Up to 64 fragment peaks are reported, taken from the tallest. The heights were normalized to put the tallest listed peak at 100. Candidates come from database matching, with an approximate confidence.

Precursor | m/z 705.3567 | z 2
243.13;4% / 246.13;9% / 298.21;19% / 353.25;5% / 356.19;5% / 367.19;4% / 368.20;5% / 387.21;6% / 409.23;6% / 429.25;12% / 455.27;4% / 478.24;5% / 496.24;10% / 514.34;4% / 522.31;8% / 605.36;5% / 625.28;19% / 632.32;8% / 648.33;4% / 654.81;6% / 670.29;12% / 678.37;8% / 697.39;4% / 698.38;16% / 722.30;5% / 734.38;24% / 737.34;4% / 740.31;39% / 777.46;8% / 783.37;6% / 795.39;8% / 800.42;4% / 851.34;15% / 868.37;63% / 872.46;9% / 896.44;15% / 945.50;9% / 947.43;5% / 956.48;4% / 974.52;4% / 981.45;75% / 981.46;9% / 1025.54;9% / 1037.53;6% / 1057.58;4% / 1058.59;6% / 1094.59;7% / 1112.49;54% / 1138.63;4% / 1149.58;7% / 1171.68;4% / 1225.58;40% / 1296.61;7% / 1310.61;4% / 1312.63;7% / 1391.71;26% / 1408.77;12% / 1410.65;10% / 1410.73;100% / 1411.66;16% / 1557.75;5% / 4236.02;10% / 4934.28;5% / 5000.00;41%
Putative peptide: LALMLQDEEGYK
Reliability: leaning, 80%
Other contenders: IALMLQDEEGYK (doubtful, 15%)
The sequence fits with Ile and with Leu.
Measured neutral mass: 1408.699 Da
Peak identities, taking the likeliest candidate: {"367.19": "y3", "496.24": "y4", "625.28": "y5", "740.31": "y6", "868.37": "y7", "981.45": "y8", "1112.49": "y9", "1225.58": "y10", "1296.61": "y11", "298.21": "b3", "429.25": "b4", "722.30": "y6-H2O", "851.34": "y7-NH3"}

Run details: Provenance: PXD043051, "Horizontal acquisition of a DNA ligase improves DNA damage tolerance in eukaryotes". Biological source: Adineta vaga. Sample conditions: material: whole animal soluble protein extract. Protein cleavage by trypsin. Instrument | timsTOF Pro.